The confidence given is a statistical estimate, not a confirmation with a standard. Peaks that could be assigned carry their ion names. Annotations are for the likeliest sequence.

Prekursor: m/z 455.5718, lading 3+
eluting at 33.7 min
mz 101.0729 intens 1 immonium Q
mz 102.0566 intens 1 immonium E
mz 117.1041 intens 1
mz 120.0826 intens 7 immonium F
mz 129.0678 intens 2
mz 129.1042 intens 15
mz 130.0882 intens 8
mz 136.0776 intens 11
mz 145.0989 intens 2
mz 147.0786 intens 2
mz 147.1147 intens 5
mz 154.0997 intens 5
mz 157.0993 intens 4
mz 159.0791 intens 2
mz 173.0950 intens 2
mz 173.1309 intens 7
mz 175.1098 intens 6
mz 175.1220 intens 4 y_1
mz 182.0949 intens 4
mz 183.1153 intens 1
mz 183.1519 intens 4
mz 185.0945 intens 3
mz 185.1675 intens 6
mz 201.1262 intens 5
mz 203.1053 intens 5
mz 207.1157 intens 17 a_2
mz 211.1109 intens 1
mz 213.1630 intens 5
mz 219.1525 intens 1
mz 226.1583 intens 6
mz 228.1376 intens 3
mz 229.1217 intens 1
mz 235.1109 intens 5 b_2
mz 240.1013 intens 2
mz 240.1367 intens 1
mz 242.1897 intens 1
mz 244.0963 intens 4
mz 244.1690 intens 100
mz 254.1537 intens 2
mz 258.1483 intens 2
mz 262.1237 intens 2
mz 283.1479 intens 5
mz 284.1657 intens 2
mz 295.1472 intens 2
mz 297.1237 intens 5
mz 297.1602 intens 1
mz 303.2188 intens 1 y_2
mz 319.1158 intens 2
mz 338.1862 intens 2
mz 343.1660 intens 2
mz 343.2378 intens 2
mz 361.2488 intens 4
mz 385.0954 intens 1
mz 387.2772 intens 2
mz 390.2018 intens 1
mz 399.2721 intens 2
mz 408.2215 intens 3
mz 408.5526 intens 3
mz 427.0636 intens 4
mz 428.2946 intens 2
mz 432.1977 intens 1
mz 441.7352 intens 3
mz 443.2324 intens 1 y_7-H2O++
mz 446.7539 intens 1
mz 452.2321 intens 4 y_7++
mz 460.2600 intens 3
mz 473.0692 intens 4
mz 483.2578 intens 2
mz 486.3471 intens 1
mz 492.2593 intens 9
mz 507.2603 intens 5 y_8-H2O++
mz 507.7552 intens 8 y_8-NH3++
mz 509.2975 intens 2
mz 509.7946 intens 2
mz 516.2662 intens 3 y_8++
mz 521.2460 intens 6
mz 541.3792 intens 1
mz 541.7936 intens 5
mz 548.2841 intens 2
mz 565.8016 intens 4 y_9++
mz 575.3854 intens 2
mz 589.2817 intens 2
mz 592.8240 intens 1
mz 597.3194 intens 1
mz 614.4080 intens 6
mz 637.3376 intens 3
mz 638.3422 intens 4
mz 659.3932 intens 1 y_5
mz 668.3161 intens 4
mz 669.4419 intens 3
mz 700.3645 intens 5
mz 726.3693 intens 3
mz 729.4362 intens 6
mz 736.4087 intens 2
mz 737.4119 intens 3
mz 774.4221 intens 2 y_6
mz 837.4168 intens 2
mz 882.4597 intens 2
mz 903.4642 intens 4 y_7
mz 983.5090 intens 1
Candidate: SFVQEDNELKR 99%
Share of listed intensity explained: 16%
Bonds covered: 7 of 10
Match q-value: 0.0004
Protein: ABC transporter ATP-binding protein (RAK27_02130, A0AAW9JUZ0)
Position in protein: 206-216
Neutral mass: 1363.694 Da
Order taken from the database: S1-F2, N7-L9

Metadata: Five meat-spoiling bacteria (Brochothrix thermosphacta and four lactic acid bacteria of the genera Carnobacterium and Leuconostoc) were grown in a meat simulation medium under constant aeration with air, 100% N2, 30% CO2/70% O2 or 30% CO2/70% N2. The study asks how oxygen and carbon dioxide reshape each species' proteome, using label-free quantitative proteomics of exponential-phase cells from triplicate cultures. Experimental condition: material: bacterial cells; medium: meat simulation medium; time: exponential growth phase. The proteins had been digested by trypsin. Mass spectrometer: Q Exactive HF-X. Fragmentation method: HCD.